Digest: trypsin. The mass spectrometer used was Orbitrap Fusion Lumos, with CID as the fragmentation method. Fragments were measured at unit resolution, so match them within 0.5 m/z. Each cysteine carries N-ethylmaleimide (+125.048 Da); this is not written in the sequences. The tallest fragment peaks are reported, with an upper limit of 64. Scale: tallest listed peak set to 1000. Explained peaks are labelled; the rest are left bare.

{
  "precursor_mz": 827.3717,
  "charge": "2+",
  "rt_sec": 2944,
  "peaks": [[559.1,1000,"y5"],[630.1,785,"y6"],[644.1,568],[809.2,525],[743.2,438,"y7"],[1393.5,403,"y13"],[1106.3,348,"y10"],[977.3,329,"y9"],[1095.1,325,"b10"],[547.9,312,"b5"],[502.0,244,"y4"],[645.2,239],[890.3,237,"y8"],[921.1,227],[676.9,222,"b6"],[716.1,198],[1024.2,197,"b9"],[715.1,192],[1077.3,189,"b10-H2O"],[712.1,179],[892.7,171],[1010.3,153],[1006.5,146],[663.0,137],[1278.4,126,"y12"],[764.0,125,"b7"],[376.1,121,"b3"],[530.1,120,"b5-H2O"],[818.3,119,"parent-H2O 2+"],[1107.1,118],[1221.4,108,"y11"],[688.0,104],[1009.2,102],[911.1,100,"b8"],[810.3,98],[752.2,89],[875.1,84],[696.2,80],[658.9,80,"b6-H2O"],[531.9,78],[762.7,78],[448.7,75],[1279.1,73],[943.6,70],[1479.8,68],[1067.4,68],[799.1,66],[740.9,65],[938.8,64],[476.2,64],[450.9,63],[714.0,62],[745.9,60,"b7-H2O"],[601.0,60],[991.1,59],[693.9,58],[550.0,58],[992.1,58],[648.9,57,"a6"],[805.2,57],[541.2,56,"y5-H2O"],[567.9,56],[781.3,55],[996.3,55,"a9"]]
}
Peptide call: PYDGDESFLAGPTER
Certainty: firm, 99%
Molecular formula: C72H104N18O27
Calculated monoisotopic mass: 1652.7318 Da
Share of listed intensity explained: 56%
Backbone bonds with an ion: 10 of 14
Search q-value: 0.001
Neutral mass: 1652.729 Da